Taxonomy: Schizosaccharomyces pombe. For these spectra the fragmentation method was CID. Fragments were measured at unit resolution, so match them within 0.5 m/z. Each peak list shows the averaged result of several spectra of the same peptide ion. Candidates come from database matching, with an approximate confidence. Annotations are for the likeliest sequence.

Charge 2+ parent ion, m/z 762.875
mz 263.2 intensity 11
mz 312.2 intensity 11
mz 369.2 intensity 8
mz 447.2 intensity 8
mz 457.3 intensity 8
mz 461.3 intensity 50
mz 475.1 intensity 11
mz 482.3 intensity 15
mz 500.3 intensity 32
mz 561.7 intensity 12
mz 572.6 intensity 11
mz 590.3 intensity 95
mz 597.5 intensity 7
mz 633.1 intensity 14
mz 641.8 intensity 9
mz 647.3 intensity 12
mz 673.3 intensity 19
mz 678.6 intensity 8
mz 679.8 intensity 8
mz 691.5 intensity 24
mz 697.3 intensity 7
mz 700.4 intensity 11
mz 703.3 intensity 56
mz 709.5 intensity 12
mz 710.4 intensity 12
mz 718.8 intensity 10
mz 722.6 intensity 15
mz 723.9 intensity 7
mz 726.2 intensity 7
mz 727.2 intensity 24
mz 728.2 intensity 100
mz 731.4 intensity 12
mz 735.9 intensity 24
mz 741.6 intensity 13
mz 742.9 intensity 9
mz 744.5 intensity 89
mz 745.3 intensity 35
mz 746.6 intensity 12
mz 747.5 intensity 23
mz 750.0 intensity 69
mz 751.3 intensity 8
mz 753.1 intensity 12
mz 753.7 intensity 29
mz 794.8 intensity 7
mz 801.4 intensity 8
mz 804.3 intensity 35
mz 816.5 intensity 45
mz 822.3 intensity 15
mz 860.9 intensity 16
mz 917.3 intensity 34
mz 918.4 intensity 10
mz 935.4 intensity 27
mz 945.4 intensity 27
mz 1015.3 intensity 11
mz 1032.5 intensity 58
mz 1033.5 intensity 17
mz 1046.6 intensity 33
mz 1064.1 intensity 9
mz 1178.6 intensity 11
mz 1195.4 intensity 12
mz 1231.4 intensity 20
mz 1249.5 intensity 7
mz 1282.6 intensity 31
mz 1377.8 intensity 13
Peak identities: 590.3 (y5); 1032.5 (y9); 703.3 (y6); 461.3 (y4); 816.5 (y7); 804.3 (b7-18); 1282.6 (y11); 753.7 (precursor-18(2+)); 945.4 (y8); 935.4 (b8); 1033.5 (y9 M+1); 822.3 (b7); 1195.4 (y10); 709.5 (b6); 312.2 (b3-18); 475.1 (b4-18); 1178.6 (b10); 641.8 (y11(2+)); 1249.5 (b11)
Shortlist:
#1 ELSYSELLENAEK [0.99]
Modified residues: none | Calculated monoisotopic mass: 1523.7355 Da | Share of listed intensity explained: 39% | Cleavages seen: 10 of 12 | Organism: Schizosaccharomyces pombe | Residues the ladder does not order: E1-L2, E12-K13